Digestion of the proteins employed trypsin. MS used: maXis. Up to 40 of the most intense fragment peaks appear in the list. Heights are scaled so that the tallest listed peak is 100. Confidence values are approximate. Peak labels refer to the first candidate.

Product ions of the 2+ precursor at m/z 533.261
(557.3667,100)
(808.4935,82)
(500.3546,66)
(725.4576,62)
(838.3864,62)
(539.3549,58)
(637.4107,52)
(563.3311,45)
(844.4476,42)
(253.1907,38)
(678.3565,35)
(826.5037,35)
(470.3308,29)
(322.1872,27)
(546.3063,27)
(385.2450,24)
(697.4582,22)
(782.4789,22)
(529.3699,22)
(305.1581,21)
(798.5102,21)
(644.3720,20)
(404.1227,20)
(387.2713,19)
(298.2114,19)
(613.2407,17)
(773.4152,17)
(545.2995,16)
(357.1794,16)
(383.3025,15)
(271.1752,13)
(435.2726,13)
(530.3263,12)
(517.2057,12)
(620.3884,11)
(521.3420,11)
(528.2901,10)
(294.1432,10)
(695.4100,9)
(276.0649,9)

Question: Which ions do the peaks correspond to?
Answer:
305.16,y_2-NH3
322.19,y_2
357.18,internal-DQI
404.12,internal-C[Carbamidomethyl]DQ
435.27,y_3
517.21,internal-C[Carbamidomethyl]DQI
546.31,y_4-NH3
563.33,y_4
613.24,b_5-H2O
678.36,y_5
838.39,y_6

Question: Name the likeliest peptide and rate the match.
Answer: QVC[Carbamidomethyl]DQIFR
Assignment confidence: confident